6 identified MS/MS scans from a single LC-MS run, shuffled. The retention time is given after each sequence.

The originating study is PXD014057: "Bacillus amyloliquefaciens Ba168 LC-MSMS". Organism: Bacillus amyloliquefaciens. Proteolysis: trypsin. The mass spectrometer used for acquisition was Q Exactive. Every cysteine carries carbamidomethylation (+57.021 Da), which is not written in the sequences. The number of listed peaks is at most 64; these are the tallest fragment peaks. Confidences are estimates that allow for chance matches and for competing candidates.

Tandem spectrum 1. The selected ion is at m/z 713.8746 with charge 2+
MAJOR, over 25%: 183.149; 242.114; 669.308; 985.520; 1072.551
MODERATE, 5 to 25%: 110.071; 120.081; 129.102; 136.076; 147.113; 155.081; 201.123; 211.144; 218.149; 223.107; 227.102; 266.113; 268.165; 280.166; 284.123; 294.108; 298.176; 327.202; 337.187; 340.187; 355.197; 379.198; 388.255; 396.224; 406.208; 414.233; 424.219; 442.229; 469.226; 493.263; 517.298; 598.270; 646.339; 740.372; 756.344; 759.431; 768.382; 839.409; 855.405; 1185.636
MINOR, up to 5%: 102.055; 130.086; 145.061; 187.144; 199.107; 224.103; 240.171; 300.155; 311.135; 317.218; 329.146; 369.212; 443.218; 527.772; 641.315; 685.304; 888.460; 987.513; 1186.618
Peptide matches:
1. SGPLSPEIEEAVAK (99%)
Interpreted peaks:
* 102.06 = imm(E)
* 129.10 = y1-H2O
* 130.09 = y1-NH3
* 145.06 = b2
* 147.11 = y1
* 155.08 = internal-GP
* 183.15 = internal-PL-CO
* 199.11 = internal-PE-CO
* 201.12 = y2-NH3
* 211.14 = internal-PL
* 218.15 = y2
* 224.10 = b3-H2O
* 227.10 = internal-PE
* 242.11 = b3
* 268.17 = internal-GPL
* 280.17 = internal-PLS-H2O
* 298.18 = internal-PLS
* 300.16 = internal-EAV
* 317.22 = y3
* 327.20 = a4
* 337.19 = b4-H2O
* 340.19 = internal-PEI
* 355.20 = b4
* 388.26 = y4
* 414.23 = a5
* 424.22 = b5-H2O
* 442.23 = b5
* 469.23 = internal-PEIE
* 493.26 = y9 2+
* 517.30 = y5
* 527.77 = y10-H2O 2+
* 598.27 = internal-PEIEE
* 646.34 = y6
* 669.31 = internal-PEIEEA
* 759.43 = y7
* 888.46 = y8
* 985.52 = y9
* 1072.55 = y10
* 1185.64 = y11
Retention time: 51.9 min

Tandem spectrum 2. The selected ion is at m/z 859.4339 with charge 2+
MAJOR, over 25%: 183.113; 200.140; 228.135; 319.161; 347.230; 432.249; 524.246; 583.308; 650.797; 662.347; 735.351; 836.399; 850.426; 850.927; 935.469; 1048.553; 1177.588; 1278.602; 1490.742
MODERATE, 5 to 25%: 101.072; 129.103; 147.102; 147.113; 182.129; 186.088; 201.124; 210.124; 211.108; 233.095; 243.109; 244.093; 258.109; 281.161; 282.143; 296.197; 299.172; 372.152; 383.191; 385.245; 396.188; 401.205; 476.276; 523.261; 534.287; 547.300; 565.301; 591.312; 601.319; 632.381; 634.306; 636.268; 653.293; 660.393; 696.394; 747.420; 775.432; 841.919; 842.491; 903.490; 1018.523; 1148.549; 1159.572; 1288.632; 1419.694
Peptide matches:
1. QVANQELVTTSN(deam)LGDK (98%)
Interpreted peaks:
* 101.07 = a1
* 129.10 = y1-H2O
* 147.11 = y1
* 183.11 = internal-VT-H2O
* 186.09 = internal-AN
* 200.14 = a2
* 201.12 = internal-VT
* 210.12 = b2-H2O
* 211.11 = b2-NH3
* 228.14 = b2
* 243.11 = internal-NQ
* 258.11 = internal-QE
* 281.16 = b3-H2O
* 282.14 = b3-NH3
* 299.17 = b3
* 319.16 = y3
* 372.15 = internal-NQE
* 396.19 = b4-NH3
* 432.25 = y4
* 523.26 = b5-H2O
* 524.25 = b5-NH3
* 634.31 = y6
* 653.29 = b6-NH3
* 735.35 = y7
* 836.40 = y8
* 850.43 = precursor-H2O 2+
* 850.93 = precursor-NH3 2+
* 935.47 = y9
* 1048.55 = y10
* 1177.59 = y11
* 1288.63 = y12-NH3
* 1419.69 = y13
* 1490.74 = y14
Retention time: 43.1 min

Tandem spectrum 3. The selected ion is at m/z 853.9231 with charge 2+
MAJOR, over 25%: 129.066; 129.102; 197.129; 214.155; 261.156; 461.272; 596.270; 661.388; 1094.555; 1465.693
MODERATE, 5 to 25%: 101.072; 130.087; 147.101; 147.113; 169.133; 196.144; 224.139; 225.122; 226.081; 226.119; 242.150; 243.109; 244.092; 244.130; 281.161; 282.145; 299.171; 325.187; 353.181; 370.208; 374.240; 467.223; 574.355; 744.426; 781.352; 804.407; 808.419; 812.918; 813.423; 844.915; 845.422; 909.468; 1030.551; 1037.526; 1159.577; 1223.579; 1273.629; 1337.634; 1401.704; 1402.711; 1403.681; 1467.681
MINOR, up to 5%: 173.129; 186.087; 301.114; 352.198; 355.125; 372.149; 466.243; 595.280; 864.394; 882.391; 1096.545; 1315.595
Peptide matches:
1. QIGANEGQTM(ox)SLSINK (99%)
Interpreted peaks:
* 101.07 = a1
* 129.07 = internal-GA
* 129.10 = y1-H2O
* 130.09 = y1-NH3
* 147.11 = y1
* 186.09 = internal-AN
* 214.16 = a2
* 224.14 = b2-H2O
* 225.12 = b2-NH3
* 226.08 = internal-NE-H2O
* 242.15 = b2
* 243.11 = internal-GAN
* 244.09 = internal-NE
* 244.13 = y2-NH3
* 261.16 = y2
* 281.16 = b3-H2O
* 282.15 = b3-NH3
* 299.17 = b3
* 301.11 = internal-NEG
* 352.20 = b4-H2O
* 353.18 = b4-NH3
* 370.21 = b4
* 372.15 = internal-GANE
* 374.24 = y3
* 461.27 = y4
* 466.24 = b5-H2O
* 467.22 = b5-NH3
* 574.36 = y5
* 595.28 = b6-H2O
* 596.27 = b6-NH3
* 661.39 = y6
* 744.43 = y7-CH4SO
* 781.35 = b8-NH3
* 808.42 = y7
* 844.92 = precursor-H2O 2+
* 845.42 = precursor-H2O 2+ isotope
* 882.39 = b9-NH3
* 909.47 = y8
* 1030.55 = y10-CH4SO
* 1037.53 = y9
* 1094.56 = y10
* 1273.63 = y12-CH4SO
* 1315.60 = b13-H2O
* 1337.63 = y12
* 1401.70 = y14-CH4SO
* 1402.71 = y14-CH4SO isotope
* 1465.69 = y14
Retention time: 36.8 min

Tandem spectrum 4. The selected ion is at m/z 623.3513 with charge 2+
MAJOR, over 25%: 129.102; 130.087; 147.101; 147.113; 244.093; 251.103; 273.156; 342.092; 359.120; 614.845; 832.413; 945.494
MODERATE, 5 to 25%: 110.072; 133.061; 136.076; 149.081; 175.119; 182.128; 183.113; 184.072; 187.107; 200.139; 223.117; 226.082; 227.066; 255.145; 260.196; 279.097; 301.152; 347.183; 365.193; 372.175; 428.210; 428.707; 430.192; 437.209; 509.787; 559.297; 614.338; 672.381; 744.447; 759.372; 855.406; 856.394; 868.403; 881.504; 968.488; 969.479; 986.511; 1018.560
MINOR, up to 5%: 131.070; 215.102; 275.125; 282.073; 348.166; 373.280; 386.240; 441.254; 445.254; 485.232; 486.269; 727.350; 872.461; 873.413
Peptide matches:
1. QVHHLEELLK (99%)
Interpreted peaks:
* 110.07 = imm(H)
* 129.10 = y1-H2O
* 130.09 = y1-NH3
* 147.11 = y1
* 200.14 = a2
* 260.20 = y2
* 347.18 = b3-H2O
* 348.17 = b3-NH3
* 365.19 = b3
* 372.18 = internal-LEE
* 373.28 = y3
* 428.21 = b7-H2O 2+
* 428.71 = b7-NH3 2+
* 437.21 = b7 2+
* 441.25 = y7 2+
* 485.23 = b4-NH3
* 509.79 = y8 2+
* 614.34 = precursor-H2O 2+
* 614.85 = precursor-NH3 2+
* 727.35 = b6-NH3
* 744.45 = y6
* 855.41 = b7-H2O
* 856.39 = b7-NH3
* 873.41 = b7
* 881.50 = y7
* 968.49 = b8-H2O
* 969.48 = b8-NH3
* 986.51 = b8
* 1018.56 = y8
Retention time: 38.6 min

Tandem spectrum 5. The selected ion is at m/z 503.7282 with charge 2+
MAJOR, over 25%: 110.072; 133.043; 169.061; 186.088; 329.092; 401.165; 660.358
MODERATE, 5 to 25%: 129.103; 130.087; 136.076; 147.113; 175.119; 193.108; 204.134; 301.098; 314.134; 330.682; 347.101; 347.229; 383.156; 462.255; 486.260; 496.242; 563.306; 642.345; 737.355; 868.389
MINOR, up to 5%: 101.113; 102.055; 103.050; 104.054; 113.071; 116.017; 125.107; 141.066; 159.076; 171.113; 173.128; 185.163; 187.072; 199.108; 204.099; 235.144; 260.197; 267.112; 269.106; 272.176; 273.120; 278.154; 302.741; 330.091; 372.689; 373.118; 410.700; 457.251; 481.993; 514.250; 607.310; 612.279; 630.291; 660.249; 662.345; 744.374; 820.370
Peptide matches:
1. EGCPTDSIK (99%)
Interpreted peaks:
* 102.06 = a1
* 129.10 = y1-H2O
* 130.09 = y1-NH3
* 133.04 = imm(C(cam))
* 147.11 = y1
* 159.08 = a2
* 169.06 = b2-H2O
* 171.11 = internal-PT-CO
* 187.07 = b2
* 199.11 = internal-PT
* 260.20 = y2
* 314.13 = internal-PTD
* 329.09 = b3-H2O
* 330.68 = y6 2+
* 347.10 = b3
* 347.23 = y3
* 401.17 = internal-PTDS
* 410.70 = y7 2+
* 462.26 = y4
* 514.25 = internal-PTDSI
* 563.31 = y5
* 642.35 = y6-H2O
* 660.36 = y6
Retention time: 19.2 min

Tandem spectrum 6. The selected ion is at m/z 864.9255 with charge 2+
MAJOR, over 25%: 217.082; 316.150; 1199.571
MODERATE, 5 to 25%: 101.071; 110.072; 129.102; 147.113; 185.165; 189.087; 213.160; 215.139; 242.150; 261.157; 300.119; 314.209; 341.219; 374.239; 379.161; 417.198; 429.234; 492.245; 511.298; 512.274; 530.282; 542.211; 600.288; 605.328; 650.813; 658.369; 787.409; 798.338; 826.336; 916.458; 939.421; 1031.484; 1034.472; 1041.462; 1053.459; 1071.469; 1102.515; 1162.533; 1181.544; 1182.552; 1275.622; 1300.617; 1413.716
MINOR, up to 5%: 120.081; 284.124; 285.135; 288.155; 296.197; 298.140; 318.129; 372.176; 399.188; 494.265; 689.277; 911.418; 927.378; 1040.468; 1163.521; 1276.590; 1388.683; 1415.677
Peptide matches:
1. SEVLTPADEEFHLNK (99%)
Interpreted peaks:
* 110.07 = imm(H)
* 120.08 = imm(F)
* 129.10 = y1-H2O
* 147.11 = y1
* 185.17 = internal-VL-CO
* 189.09 = a2
* 213.16 = internal-VL
* 215.14 = internal-LT
* 217.08 = b2
* 261.16 = y2
* 284.12 = internal-PAD
* 285.14 = internal-FH
* 288.16 = a3
* 296.20 = internal-VLT-H2O
* 298.14 = b3-H2O
* 314.21 = internal-VLT
* 316.15 = b3
* 374.24 = y3
* 429.23 = b4
* 511.30 = y4
* 512.27 = b5-H2O
* 530.28 = b5
* 542.21 = internal-PADEE
* 600.29 = y10 2+
* 650.81 = y11 2+
* 658.37 = y5
* 689.28 = internal-PADEEF
* 787.41 = y6
* 916.46 = y7
* 1031.48 = y8
* 1102.52 = y9
* 1182.55 = y10-NH3
* 1199.57 = y10
* 1300.62 = y11
Retention time: 51.1 min